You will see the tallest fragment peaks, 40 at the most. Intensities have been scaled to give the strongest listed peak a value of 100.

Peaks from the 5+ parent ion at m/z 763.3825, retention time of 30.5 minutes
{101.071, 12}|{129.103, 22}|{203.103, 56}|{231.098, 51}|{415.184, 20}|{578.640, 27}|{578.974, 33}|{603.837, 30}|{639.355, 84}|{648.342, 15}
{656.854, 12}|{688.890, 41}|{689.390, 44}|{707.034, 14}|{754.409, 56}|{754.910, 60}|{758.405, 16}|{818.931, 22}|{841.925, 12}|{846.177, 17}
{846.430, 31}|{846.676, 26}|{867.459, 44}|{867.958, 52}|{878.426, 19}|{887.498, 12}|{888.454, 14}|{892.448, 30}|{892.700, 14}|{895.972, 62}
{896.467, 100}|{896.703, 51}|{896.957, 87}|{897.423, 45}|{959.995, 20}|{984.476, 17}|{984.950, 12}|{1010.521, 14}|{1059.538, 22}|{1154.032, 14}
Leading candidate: TETTPYGRDPEKTGYPTQGPEMVAAITREGAYVAR (high)
PTMs: none
Calculated monoisotopic mass: 3811.8476 Da
Precursor mass error: +7.5 ppm
Intensity explained: 66%
Bond coverage: 10 of 34
From protein: 2-oxoglutarate ferredoxin oxidoreductase subunit beta (SAMN02745219_02101, A0A1M6HU90)
Location: 144-178
Precursor neutral mass: 3811.876 Da
Order not fixed by the main ion series: T1-E2, T3-P16, A25-R35
Peak identities: y11++ = 603.837 | y12++ = 639.355 | y13++ = 688.890 | y14++ = 754.409 | y15++ = 818.931 | y16++ = 867.459 | y16+++ = 578.640 | y17++ = 895.972 | y18++ = 959.995 | y19++ = 1010.521 | b2 = 231.098 | b16++ = 897.423 | b4-H2O = 415.184 | a2 = 203.103 | immonium Q = 101.071 | y16+++ M+1 = 578.974 | y13++ M+1 = 689.390 | y14++ M+1 = 754.910 | y16++ M+1 = 867.958 | y17++ M+1 = 896.467

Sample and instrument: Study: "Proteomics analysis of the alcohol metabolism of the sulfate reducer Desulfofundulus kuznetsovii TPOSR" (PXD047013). Derived from Desulfofundulus sp. TPOSR. Sample conditions: strain: TPOSR (DSM 110707); genome: GCF_011393055.1; material: cells; treatment: lactate (20 mM) as electron donor; time: mid-exponential phase. Digestion was done with trypsin. MS2 spectra: HCD, acquired on Orbitrap Exploris 480.